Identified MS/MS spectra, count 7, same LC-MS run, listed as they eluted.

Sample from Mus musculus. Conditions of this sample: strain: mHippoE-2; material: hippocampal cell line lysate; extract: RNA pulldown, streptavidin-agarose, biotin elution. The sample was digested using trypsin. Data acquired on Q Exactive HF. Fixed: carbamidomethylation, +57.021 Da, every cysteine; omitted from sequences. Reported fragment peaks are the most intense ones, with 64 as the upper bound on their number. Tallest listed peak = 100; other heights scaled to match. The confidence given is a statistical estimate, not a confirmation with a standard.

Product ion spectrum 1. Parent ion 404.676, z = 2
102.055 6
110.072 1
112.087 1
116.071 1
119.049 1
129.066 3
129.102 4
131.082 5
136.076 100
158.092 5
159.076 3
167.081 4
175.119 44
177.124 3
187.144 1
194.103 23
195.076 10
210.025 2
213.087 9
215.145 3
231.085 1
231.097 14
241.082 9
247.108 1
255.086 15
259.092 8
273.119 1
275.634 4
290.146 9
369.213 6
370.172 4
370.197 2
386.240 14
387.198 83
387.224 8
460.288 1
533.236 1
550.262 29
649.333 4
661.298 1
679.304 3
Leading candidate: EEGGSSSR
Est. probability: 90%
Alternative assignments: none
Chemical formula: C29H49N11O16 | Theoretical neutral mass: 807.3359 Da | Bonds covered: 3 of 7 | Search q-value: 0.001 | Protein: Testis-expressed protein 9 (Tex9, Q9D845) | Protein positions: 77-84
Identified fragments: y1 175.119, y6 550.262, y6^2+ 275.634, y7 679.304, b2 259.092, y1-NH3 158.092, y6-NH3 533.236, y7-H2O 661.298, b2-H2O 241.082, a1 102.055, a2 231.097, immonium R-NH3 112.087

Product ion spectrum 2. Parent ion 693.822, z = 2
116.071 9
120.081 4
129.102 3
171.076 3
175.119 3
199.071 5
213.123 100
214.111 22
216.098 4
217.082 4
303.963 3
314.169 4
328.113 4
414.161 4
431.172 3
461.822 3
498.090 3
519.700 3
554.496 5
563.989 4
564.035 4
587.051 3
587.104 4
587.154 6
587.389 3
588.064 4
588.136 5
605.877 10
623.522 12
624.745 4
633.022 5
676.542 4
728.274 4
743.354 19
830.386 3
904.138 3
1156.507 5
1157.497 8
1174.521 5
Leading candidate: QSESPDTKAETPP
Est. probability: 90%
Alternative assignments: none
Chemical formula: C57H91N15O25 | Theoretical neutral mass: 1385.6311 Da | Bonds covered: 4 of 12 | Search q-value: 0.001 | Protein: Rho GTPase-activating protein 21 (Arhgap21, Q6DFV3) | Protein positions: 1933-1945
Identified fragments: y1 116.071, y2 213.123, y3 314.169, b2 216.098, b11 1174.521, b2-NH3 199.071, b3-NH3 328.113, b4-H2O 414.161, b7-NH3 728.274, b11-H2O 1156.507, b11-NH3 1157.497, SE internal 217.082

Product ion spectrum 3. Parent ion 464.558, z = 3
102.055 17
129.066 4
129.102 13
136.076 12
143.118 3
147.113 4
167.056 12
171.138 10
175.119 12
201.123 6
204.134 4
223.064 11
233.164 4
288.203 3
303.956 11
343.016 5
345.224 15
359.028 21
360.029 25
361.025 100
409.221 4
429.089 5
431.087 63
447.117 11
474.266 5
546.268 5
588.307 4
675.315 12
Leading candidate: M(+15.99)RLEEENEGLR
Est. probability: 90%
Alternative assignments: none
Chemical formula: C55H94N18O22S | Theoretical neutral mass: 1390.6511 Da | Bonds covered: 7 of 10 | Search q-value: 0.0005 | Protein: Microtubule cross-linking factor 2 (Mtcl2, E1U8D0) | Protein positions: 323-333
Identified fragments: y1 175.119, y2 288.203, y3 345.224, y4 474.266, y5 588.307, b4 546.268, b5 675.315, immonium E 102.055

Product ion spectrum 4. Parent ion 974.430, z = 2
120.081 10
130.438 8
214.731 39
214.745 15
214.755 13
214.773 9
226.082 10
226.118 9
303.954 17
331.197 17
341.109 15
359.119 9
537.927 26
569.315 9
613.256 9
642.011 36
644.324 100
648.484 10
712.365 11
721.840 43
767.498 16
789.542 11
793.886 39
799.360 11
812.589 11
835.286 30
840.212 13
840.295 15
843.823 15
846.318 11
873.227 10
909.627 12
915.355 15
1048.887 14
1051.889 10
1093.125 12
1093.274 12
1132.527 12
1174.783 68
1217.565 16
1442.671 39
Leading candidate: ENDFPQSGQDSVPESPSK
Est. probability: 90%
Alternative assignments: none
Chemical formula: C81H122N22O34 | Theoretical neutral mass: 1946.8494 Da | Bonds covered: 5 of 17 | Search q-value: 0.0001 | Protein: NUAK family SNF1-like kinase 1 (Nuak1, Q641K5) | Protein positions: 375-392
Identified fragments: y3 331.197, y6 644.324, y12 1217.565, y14 1442.671, y14^2+ 721.840, b3 359.119, b2-H2O 226.082, b3-H2O 341.109, PQSGQD internal 613.256, immonium F 120.081

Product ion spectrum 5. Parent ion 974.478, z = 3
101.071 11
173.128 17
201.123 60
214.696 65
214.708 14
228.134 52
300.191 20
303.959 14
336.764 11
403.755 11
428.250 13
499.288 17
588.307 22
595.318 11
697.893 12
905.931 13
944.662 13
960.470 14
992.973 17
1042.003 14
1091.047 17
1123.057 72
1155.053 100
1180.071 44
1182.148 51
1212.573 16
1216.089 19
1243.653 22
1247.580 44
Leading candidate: SLVQANPEVAM(+15.99)DSIVHM(+15.99)TQHISPTQR
Est. probability: 90%
Alternative assignments: none
Chemical formula: C122H201N37O42S2 | Theoretical neutral mass: 2920.4171 Da | Bonds covered: 7 of 25 | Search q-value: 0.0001 | Protein: Acetyl-CoA carboxylase 1 (Acaca, Q5SWU9) | Protein positions: 2305-2330
Identified fragments: y5 588.307, y18^2+ 1042.003, y20^2+ 1155.053, b2 201.123, b3 300.191, b4 428.250, b5 499.288, y20-CH4SO^2+ 1123.057, b6-H2O 595.318, a2 173.128, immonium Q 101.071

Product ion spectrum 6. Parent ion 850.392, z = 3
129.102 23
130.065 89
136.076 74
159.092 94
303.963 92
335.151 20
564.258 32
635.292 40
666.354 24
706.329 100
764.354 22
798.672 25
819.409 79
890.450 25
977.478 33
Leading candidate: GELTDPTGSGLDQDWSAIAATQCR
Est. probability: 90%
Alternative assignments: none
Chemical formula: C105H165N31O41S | Theoretical neutral mass: 2548.1500 Da | Bonds covered: 7 of 23 | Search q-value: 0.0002 | Protein: Inositol 1,4,5-trisphosphate-gated calcium channel ITPR3 (Itpr3, P70227) | Protein positions: 1704-1727
Identified fragments: y2 335.151, y4 564.258, y5 635.292, y6 706.329, y7 819.409, y8 890.450, y9 977.478, immonium W 159.092

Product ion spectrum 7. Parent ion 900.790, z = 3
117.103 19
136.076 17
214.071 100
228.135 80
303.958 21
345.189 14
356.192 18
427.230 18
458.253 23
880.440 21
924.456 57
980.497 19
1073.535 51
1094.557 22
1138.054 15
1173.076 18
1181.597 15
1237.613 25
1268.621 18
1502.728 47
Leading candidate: VQQAQWLSGLSPHSSPEEPALPWR
Est. probability: 90%
Alternative assignments: none
Chemical formula: C122H182N34O36 | Theoretical neutral mass: 2699.3456 Da | Bonds covered: 11 of 23 | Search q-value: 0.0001 | Protein: Tastin (Troap, B7ZNG4) | Protein positions: 328-351
Identified fragments: y3 458.253, y9 1094.557, y10 1181.597, y11 1268.621, y13 1502.728, y16^2+ 880.440, y18^2+ 980.497, y19^2+ 1073.535, y21^2+ 1173.076, b2 228.135, b3 356.192, b4 427.230, b8-NH3 924.456